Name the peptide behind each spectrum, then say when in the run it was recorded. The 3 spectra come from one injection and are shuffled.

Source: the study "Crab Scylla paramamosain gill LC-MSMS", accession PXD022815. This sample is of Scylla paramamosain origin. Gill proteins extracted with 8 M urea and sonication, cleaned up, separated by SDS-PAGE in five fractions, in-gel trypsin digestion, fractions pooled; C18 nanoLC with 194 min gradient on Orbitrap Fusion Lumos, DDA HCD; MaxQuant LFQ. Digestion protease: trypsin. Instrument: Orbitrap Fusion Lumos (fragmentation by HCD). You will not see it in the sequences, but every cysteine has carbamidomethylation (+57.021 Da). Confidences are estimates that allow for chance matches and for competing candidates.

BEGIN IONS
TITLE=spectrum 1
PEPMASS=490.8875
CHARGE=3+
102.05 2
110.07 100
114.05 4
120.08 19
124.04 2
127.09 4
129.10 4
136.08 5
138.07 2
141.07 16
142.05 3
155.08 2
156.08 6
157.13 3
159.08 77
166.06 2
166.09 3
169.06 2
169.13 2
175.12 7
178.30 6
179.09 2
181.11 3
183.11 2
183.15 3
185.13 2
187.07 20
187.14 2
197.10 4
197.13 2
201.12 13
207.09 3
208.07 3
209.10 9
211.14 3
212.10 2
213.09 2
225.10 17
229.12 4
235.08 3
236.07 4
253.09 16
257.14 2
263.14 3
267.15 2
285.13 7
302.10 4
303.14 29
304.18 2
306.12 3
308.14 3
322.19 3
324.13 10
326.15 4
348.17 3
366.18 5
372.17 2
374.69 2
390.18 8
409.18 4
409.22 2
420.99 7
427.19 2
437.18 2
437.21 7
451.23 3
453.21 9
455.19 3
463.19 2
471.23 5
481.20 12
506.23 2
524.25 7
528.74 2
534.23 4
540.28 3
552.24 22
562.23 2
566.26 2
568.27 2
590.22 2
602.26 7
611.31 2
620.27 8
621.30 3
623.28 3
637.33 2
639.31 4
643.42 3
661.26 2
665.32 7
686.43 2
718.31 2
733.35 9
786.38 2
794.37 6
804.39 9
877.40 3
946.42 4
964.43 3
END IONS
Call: DADLDHAIETSHF 99%
Annotated peaks: 102.05 = immonium E; 110.07 = immonium H; 120.08 = immonium F; 157.13 = internal AI-CO; 159.08 = a2; 166.09 = y1; 169.06 = b2-H2O; 181.11 = internal HA-CO; 185.13 = internal AI; 187.07 = b2; 197.10 = internal SH-CO; 201.12 = internal DL-CO; 207.09 = internal SH-H2O; 209.10 = internal HA; 225.10 = internal SH; 229.12 = internal DL; 253.09 = internal DH; 285.13 = y2-H2O; 302.10 = b3; 303.14 = y2; 308.14 = internal TSH-H2O; 322.19 = internal HAI; 324.13 = internal DHA; 326.15 = internal TSH; 366.18 = internal LDH; 372.17 = y3-H2O; 390.18 = y3; 437.21 = internal LDHA; 451.23 = internal HAIE; 455.19 = internal ETSH; 471.23 = y8^2; 481.20 = internal DLDH; 528.74 = y9^2; 602.26 = y5-H2O; 620.27 = y5; 733.35 = y6; 786.38 = y7-H2O; 804.39 = y7
Eluted at 39.5 min

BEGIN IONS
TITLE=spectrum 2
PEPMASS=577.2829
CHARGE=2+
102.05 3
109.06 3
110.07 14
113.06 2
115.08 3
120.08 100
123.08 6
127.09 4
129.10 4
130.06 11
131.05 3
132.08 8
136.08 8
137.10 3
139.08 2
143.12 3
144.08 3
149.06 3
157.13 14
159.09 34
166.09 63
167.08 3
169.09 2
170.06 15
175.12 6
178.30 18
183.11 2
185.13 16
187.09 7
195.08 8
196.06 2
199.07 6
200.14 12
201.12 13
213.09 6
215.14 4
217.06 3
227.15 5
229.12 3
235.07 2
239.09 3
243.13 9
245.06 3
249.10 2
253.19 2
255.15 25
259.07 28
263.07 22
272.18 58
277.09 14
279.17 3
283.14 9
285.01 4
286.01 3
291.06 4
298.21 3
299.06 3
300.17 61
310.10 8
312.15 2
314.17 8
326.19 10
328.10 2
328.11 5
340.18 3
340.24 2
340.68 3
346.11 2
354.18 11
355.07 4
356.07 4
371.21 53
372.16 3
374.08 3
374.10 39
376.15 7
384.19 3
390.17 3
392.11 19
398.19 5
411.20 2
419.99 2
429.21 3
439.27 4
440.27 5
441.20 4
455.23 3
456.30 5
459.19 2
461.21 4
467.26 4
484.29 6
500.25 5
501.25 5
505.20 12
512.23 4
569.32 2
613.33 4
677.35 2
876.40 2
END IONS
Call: WLAIEM[+15.9949]DLF 99%
Annotated peaks: 102.05 = immonium E; 120.08 = immonium F; 159.09 = immonium W; 166.09 = y1; 272.18 = a2; 279.17 = y2; 298.21 = internal LAI; 300.17 = b2; 314.17 = internal AIE; 371.21 = b3; 372.16 = internal IEM[+15.9949]-H2O; 374.10 = internal EM[+15.9949]D-H2O; 376.15 = internal M[+15.9949]DL; 390.17 = internal IEM[+15.9949]; 392.11 = internal EM[+15.9949]D; 456.30 = a4; 461.21 = internal AIEM[+15.9949]; 484.29 = b4; 505.20 = internal IEM[+15.9949]D; 613.33 = b5
Eluted at 62.8 min

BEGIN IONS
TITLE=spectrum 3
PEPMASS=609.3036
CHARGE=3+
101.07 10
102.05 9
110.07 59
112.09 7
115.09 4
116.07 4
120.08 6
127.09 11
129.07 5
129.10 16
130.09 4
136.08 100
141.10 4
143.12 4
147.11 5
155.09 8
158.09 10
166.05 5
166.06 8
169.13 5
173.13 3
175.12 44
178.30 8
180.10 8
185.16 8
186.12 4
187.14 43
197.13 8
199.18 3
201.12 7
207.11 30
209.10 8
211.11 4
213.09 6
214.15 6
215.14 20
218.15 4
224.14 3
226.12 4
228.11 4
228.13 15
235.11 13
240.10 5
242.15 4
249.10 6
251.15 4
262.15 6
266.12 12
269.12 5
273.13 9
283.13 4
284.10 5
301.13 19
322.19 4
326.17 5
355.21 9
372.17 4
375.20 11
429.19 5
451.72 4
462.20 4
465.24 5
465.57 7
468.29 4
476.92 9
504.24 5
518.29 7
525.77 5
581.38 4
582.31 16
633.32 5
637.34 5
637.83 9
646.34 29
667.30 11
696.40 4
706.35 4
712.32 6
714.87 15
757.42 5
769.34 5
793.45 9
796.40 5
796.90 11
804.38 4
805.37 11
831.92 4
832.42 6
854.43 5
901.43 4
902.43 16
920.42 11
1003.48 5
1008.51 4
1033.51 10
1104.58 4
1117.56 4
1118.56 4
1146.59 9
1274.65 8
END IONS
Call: YAYHQLLNRYEAER 99%
Annotated peaks: 101.07 = immonium Q; 102.05 = immonium E; 110.07 = immonium H; 112.09 = immonium R-NH3; 136.08 = immonium Y; 158.09 = y1-NH3; 175.12 = y1; 207.11 = a2; 214.15 = internal QL-CO; 228.13 = internal LN; 235.11 = b2; 242.15 = internal QL; 266.12 = internal HQ; 273.13 = internal YH-CO; 301.13 = internal YH; 372.17 = internal AYH; 375.20 = y3; 429.19 = internal YHQ; 476.92 = y11^3; 504.24 = y4; 525.77 = y8^2; 582.31 = y9^2; 637.34 = y10-H2O^2; 637.83 = y10-NH3^2; 646.34 = y10^2; 667.30 = y5; 706.35 = y11-NH3^2; 714.87 = y11^2; 796.40 = y12^2; 831.92 = y13^2; 832.42 = y13^2 iso1; 920.42 = y7-NH3; 1033.51 = y8-NH3; 1146.59 = y9-NH3; 1274.65 = y10-NH3
Eluted at 24.8 min